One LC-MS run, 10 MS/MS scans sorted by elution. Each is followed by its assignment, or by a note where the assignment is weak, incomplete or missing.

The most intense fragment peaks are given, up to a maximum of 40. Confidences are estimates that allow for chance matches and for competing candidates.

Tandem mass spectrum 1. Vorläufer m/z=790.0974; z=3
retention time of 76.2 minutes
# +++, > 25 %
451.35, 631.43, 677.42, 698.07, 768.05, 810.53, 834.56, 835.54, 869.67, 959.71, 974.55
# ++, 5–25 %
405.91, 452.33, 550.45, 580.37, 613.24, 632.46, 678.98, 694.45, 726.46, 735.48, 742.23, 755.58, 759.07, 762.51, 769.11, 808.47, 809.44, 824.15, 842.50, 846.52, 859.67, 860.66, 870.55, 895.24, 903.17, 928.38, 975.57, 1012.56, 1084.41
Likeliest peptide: [+304.2071]-NLVPMDPN[+0.9840]GLSDPYVK[+304.2071]
Assignment confidence: fairly confident, 95%
Mods: a TMTpro tag on the N-terminus, deamidation on N8 and a TMTpro tag on K16
Intensity explained: 53%
Bond coverage: 7 of 15
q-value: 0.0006
What each peak is:
- y4++, 405.91
- y1, 451.35
- y1 M+1, 452.33
- y2, 550.45
- b3, 631.43
- b3 M+1, 632.46
- b10++, 678.98
- y10++, 698.07
- y11++, 755.58
- y4, 810.53
- b5-NH3, 842.50
- b5, 859.67
- b5 M+1, 860.66
- y13++, 869.67
- b15++, 959.71
- b6, 974.55
- y6, 1012.56

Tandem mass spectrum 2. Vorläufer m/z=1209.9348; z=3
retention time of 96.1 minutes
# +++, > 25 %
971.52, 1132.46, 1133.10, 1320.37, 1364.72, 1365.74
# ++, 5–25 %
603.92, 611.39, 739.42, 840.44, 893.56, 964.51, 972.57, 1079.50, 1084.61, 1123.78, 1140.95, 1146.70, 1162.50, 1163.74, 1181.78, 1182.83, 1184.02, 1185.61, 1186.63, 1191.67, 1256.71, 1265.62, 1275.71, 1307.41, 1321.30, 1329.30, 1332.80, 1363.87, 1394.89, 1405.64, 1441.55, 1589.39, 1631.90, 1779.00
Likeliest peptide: [+304.2071]-M[+15.9949]NTLLAN[+0.9840]GEVPGLFEGDEYATLMTQC[+57.0215]K[+304.2071]
Assignment confidence: fairly confident, 95%
Mods: a TMTpro tag on the N-terminus, oxidation on M1, deamidation on N7, carbamidomethylation on C26 and a TMTpro tag on K27
Intensity explained: 69%
Bond coverage: 14 of 26
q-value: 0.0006
What each peak is:
- y2, 611.39
- y3, 739.42
- y4, 840.44
- b5, 893.56
- b6, 964.51
- y5, 971.52
- y5 M+1, 972.57
- b7, 1079.50
- y6, 1084.61
- y17-H2O++, 1123.78
- y17++, 1132.46
- y7, 1185.61
- y8, 1256.71
- b9, 1265.62
- b22-H2O++, 1320.37
- b22++, 1329.30
- y21++, 1332.80
- b10, 1364.72
- b10 M+1, 1365.74
- b23++, 1394.89
- b13, 1631.90
- b14, 1779.00

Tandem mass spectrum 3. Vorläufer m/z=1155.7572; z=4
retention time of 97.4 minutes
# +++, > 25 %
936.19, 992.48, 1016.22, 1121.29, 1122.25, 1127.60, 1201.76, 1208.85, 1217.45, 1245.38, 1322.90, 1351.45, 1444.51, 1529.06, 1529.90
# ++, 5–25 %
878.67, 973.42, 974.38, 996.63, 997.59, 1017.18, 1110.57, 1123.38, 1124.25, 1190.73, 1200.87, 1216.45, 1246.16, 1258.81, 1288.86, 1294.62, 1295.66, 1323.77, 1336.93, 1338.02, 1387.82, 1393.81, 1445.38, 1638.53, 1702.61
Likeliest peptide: [+304.2071]-EGVMEFLLANHPLDC[+57.0215]PIC[+57.0215]DQGGEC[+57.0215]DLQDQSM[+15.9949]MFGNDR selected as M+1
Assignment confidence: leaning, 80%
Alternative assignments: none of these [doubtful, 20%]
What each peak is:
- b13++, 878.67
- b14++, 936.19
- y8, 973.42
- b15++, 1016.22
- b7, 1110.57
- b17++, 1121.29
- y10, 1216.45
- b19++, 1258.81
- b9, 1294.62
- b20++, 1322.90
- b21++, 1351.45
- b23++, 1444.51
- b26++, 1638.53
- b27++, 1702.61

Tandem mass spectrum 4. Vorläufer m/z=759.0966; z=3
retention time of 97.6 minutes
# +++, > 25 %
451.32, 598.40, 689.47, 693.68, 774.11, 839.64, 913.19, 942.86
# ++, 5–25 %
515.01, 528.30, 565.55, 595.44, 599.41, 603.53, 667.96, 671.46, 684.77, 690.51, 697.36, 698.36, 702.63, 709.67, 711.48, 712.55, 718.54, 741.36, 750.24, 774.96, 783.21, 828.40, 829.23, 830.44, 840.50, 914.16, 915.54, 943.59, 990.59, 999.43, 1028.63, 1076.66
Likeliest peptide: [+304.2071]-MLLVSEVEETEIFK[+304.2071]
Assignment confidence: fairly confident, 90%
Mods: a TMTpro tag on the N-terminus and a TMTpro tag on K14
Intensity explained: 57%
Bond coverage: 7 of 13
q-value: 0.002
What each peak is:
- y1, 451.32
- y2, 598.40
- y2 M+1, 599.41
- b8++, 603.53
- b9++, 667.96
- b10-H2O++, 709.67
- y3, 711.48
- y3 M+1, 712.55
- b10++, 718.54
- b11-H2O++, 774.11
- b11++, 783.21
- b12++, 839.64
- b13++, 913.19
- b7, 1076.66

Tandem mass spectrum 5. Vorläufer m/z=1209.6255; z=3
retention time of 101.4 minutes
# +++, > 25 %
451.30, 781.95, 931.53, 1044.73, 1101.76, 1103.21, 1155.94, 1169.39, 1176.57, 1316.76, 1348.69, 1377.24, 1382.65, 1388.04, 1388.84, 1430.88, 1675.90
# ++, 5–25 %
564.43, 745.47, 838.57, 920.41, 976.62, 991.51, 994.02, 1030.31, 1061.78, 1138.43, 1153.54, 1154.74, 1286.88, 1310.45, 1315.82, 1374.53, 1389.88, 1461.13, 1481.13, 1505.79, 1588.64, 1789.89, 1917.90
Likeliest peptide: [+304.2071]-FQTQM[+15.9949]EEYQGLLENN[+0.9840]GLVGYAQEVLK[+304.2071]
Assignment confidence: leaning, 70%
Alternative assignments: [+304.2071]-FQTQM[+15.9949]EEYQGLLEN[+0.9840]NGLVGYAQEVLK[+304.2071] [doubtful, 10%]; none of these [doubtful, 20%]
What each peak is for the first candidate:
- y1, 451.30
- y2, 564.43
- b10++, 781.95
- b11++, 838.57
- y5 or y14++, 920.41
- y15++, 976.62
- y6, 991.51
- y17++, 1061.78
- b9, 1505.79
- b25++ or y25++, 1588.64
- b11, 1675.90
- b13, 1917.90

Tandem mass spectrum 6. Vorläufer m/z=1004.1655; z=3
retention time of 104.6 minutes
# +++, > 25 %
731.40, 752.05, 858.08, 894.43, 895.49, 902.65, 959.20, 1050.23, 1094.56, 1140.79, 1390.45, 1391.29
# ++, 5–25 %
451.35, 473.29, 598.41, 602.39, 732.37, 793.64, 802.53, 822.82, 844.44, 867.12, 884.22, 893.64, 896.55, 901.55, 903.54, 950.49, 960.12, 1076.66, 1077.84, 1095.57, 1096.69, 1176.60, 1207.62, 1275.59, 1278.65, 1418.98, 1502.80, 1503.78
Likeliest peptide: [+304.2071]-YFTQGN[+0.9840]C[+57.0215]VNLTEALSLYEEQLGR
Assignment confidence: fairly confident, 90%
Mods: a TMTpro tag on the N-terminus, deamidation on N6 and carbamidomethylation on C7
Intensity explained: 83%
Bond coverage: 14 of 22
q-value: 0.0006
What each peak is:
- b5++, 451.35
- y4, 473.29
- y5, 602.39
- y6, 731.40
- y6 M+1, 732.37
- b10++, 752.05
- b11-H2O++, 793.64
- b11++ or y14-H2O++, 802.53
- b4, 844.44
- b12-H2O++, 858.08
- b12++, 867.12
- b13-H2O++, 893.64
- y7, 894.43
- y7 M+1, 895.49
- b5, 901.55
- b13++, 902.65
- b14++, 959.20
- b16-H2O++, 1050.23
- y9, 1094.56
- y9 M+1, 1095.57
- b17++, 1140.79
- b7, 1176.60
- y10, 1207.62
- b8, 1275.59
- y11, 1278.65
- b21++, 1390.45
- b22++, 1418.98
- b10, 1502.80
- b10 M+1, 1503.78

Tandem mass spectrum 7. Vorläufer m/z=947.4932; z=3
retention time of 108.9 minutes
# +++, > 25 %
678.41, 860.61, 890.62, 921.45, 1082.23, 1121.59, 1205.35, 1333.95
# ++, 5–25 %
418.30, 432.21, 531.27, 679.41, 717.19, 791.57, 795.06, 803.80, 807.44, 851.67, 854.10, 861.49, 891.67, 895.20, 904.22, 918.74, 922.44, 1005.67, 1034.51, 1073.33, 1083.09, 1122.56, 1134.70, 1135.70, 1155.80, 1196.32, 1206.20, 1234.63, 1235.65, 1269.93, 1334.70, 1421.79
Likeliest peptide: [+304.2071]-IFLLVDEN[+0.9840]GDGQLSLNEFVEGAR
Assignment confidence: fairly confident, 90%
Mods: a TMTpro tag on the N-terminus and deamidation on N8
Intensity explained: 92%
Bond coverage: 16 of 22
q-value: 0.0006
What each peak is:
- b1, 418.30
- y4, 432.21
- y5, 531.27
- y6, 678.41
- y6 M+1, 679.41
- b4, 791.57
- b12-H2O++, 795.06
- b12++, 803.80
- y7, 807.44
- b13-H2O++, 851.67
- y16++, 854.10
- b13++, 860.61
- b5, 890.62
- b5 M+1, 891.67
- b14-H2O++, 895.20
- b14++, 904.22
- y17++, 918.74
- y8, 921.45
- y8 M+1, 922.44
- b6, 1005.67
- y9, 1034.51
- b17++ or y20++, 1082.23
- y10, 1121.59
- y10 M+1, 1122.56
- b7, 1134.70
- b7 M+1, 1135.70
- b18++, 1155.80
- b19-H2O++, 1196.32
- b19++, 1205.35
- y11, 1234.63
- y11 M+1, 1235.65
- b20++, 1269.93
- b22++, 1333.95
- b10, 1421.79

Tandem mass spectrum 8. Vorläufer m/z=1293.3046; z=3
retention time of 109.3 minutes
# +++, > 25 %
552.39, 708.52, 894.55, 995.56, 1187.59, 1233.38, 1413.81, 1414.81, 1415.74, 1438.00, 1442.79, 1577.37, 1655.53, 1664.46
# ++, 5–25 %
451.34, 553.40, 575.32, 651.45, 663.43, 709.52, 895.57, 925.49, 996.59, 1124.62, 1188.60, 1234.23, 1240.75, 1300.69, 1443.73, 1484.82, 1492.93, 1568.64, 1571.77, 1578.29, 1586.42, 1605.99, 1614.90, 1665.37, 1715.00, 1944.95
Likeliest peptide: [+304.2071]-SGTIFDN[+0.9840]FLITNDEAYAEEFGNETWGVTK[+304.2071]
Assignment confidence: fairly confident, 95%
Mods: a TMTpro tag on the N-terminus, deamidation on N7 and a TMTpro tag on K29
Intensity explained: 60%
Bond coverage: 14 of 28
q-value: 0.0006
What each peak is:
- y1, 451.34
- y2, 552.39
- y2 M+1, 553.40
- y3, 651.45
- b4, 663.43
- y4, 708.52
- y4 M+1, 709.52
- y5, 894.55
- y5 M+1, 895.57
- b6, 925.49
- y6, 995.56
- y6 M+1, 996.59
- y7, 1124.62
- b8, 1187.59
- b8 M+1, 1188.60
- y19++, 1233.38
- b9, 1300.69
- b10, 1413.81
- b10 M+1, 1414.81
- y10, 1442.79
- y10 M+1, 1443.73
- b24++, 1492.93
- y11, 1571.77

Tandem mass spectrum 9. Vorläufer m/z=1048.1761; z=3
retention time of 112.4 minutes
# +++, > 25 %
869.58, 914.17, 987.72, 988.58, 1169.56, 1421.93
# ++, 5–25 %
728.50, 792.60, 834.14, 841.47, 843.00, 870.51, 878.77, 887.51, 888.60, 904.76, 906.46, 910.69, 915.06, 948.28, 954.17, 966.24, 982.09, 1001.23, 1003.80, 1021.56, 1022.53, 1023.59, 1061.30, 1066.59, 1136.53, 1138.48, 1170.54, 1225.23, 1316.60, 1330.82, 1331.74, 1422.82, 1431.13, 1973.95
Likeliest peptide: [+304.2071]-ATIANMC[+57.0215]PEYGATAAFFPVDEVSITY
Assignment confidence: tentative, 60%
Alternative assignments: none of these [tentative, 40%]
What each peak is:
- b10++, 728.50
- b12++, 792.60
- b13-H2O++, 834.14
- b13++, 843.00
- b14-H2O++, 869.58
- b14++, 878.77
- b6-H2O, 888.60
- b6, 906.46
- b15++, 914.17
- b16++, 987.72
- y9, 1022.53
- y9 M+1, 1023.59
- b17++, 1061.30
- b7, 1066.59
- y10, 1169.56
- y10 M+1, 1170.54
- y11, 1316.60
- b22++, 1330.82
- b24-H2O++, 1421.93
- b24++, 1431.13
- b16, 1973.95

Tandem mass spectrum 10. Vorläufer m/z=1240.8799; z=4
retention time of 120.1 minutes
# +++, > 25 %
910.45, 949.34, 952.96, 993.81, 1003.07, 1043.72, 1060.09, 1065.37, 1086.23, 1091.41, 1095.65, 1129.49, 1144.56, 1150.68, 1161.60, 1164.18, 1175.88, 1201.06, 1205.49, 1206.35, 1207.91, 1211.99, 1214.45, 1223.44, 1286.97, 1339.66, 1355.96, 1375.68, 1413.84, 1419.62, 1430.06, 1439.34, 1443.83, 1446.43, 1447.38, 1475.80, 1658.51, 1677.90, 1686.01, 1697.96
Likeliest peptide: unidentified

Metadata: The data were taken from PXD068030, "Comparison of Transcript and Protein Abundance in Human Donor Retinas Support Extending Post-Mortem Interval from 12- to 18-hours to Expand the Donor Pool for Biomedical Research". In terms of species, the sample is from Homo sapiens. Retina punches were lysed in SDS/TEAB by bead beating and sonication, then S-Trap trypsin digested and TMTpro 16-plex labelled. The mixture was split into 20 online high-pH fractions, then run on low-pH 140-min RP LC on an Orbitrap Eclipse with SPS-MS3. Conditions of this sample: material: retina (macular punch inferior to fovea); mixed in multiplex: post-mortem interval 12 h and 18 h, 7 donors; fraction: high pH fraction 27% acetonitrile. The protease used was trypsin. MS2 spectra: CID, acquired on Orbitrap Eclipse. The fragment scans are low resolution (about ±0.5 m/z).